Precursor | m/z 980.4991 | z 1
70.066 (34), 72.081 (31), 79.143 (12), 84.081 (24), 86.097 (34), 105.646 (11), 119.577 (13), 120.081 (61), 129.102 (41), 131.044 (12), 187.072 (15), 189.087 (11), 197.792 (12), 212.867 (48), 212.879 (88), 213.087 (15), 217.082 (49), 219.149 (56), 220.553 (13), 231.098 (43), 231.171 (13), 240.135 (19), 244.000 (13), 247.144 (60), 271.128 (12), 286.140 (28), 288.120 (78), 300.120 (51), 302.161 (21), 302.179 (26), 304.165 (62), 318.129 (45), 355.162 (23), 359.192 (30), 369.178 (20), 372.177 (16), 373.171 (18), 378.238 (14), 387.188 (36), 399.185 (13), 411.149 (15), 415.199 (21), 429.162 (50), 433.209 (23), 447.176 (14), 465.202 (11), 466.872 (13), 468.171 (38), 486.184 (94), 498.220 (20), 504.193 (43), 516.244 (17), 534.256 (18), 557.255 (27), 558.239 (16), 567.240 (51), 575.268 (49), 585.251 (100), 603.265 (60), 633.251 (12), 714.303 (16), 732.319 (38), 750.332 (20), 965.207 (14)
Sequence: SETEGVFVI
Reliability: firm
Runners-up: -
PTMs: none; Calculated monoisotopic mass: 979.4862 Da; Precursor mass error: +5.7 ppm; Bond coverage: 6 of 8; Source protein: DIS3-like exonuclease 1 (DIS3L, Q8TF46); Organism: Homo sapiens; Neutral mass: 979.492 Da; Order not shown by the fragments: S1-E2, V8-I9
Annotation: 72.081 -> immonium V; 86.097 -> immonium L/I; 120.081 -> immonium F; 189.087 -> a2; 217.082 -> b2; 231.171 -> y2; 286.140 -> internal-EGV; 288.120 -> internal-TEG; 304.165 -> internal-GVF; 318.129 -> b3; 378.238 -> y3; 387.188 -> internal-TEGV; 429.162 -> b4-H2O; 433.209 -> internal-EGVF; 447.176 -> b4; 486.184 -> b5-H2O; 504.193 -> b5; 575.268 -> a6; 585.251 -> b6-H2O; 603.265 -> b6; 732.319 -> b7-H2O; 750.332 -> b7

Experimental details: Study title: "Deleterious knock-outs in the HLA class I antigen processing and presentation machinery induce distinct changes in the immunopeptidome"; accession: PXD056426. Species: Homo sapiens. HLA-I complexes immunoprecipitated with cross-linked W6/32 antibody from 10^8 cells, C18 desalting, iRT spike-in; Easy-nLC 1200 with 450 mm C18 column, 120 min gradient, Q Exactive HF-X, DDA Top20 and DIA. Sample details: strain: HAP1; material: cultured cells; extract: HLA class I immunopeptides (W6/32 immunoprecipitation). These peptides were analyzed without prior protease digestion. Which fragmentation method? HCD.